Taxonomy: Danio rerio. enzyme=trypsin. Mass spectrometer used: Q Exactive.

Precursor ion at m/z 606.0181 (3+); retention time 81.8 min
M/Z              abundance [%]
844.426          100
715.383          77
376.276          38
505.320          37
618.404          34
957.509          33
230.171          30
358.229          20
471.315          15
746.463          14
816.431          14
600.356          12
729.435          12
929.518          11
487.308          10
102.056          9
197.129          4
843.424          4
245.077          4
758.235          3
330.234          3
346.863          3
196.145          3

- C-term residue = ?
  K, lysine.

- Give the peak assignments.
  y1 376.28, y2 505.32, y3 618.40, y4 746.46, b1 358.23, b2 471.32, b3 600.36, b4 715.38, b5 844.43, b6 957.51, y2-H2O 487.31, y4-NH3 729.44, a1 330.23, a5 816.43, a6 929.52, internal ED 245.08, immonium E 102.06, intact tag 230.17

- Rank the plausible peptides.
  - (+229.16)-QLEDELIQLEK(+229.16) (firm)

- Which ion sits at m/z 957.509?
  The peak at m/z 957.509 is b6: the first 6 residues (QLEDEL), charge 1+.

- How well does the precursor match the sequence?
  The calculated value is m/z 606.0205, and the resulting error is -3.9 ppm.